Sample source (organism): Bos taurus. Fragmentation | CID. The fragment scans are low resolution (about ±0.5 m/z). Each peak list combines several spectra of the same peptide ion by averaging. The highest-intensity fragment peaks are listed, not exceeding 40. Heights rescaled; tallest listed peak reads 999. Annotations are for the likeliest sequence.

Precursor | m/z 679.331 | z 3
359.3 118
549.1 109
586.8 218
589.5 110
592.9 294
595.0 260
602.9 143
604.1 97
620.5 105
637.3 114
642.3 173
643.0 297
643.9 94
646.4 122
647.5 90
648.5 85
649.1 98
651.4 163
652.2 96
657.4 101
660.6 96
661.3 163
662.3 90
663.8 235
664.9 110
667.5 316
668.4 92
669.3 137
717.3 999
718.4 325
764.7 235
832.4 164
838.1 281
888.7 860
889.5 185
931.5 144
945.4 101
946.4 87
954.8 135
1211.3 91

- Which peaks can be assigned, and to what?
  y6 717.3
y15^2 888.7
y6 13C 718.4
y15^3 592.9
y14^2 838.1
b10-H2O^2 595.0
y13^2 764.7
b7 832.4
b11-H2O^2 or y11-H2O^2 651.4
y8 931.5
y10^2 602.9
b5 646.4
b6^2 or y6^2 359.3
b8 or b16^2 945.4
y11^2 or b11^2 660.6

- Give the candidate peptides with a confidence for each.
  LFTFHADIC[+57.0215]TLPDTEKQ (0.99)

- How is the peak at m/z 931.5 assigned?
  m/z 931.5 is identified as y8, representing the last 8 residues (TLPDTEKQ), charge 1+.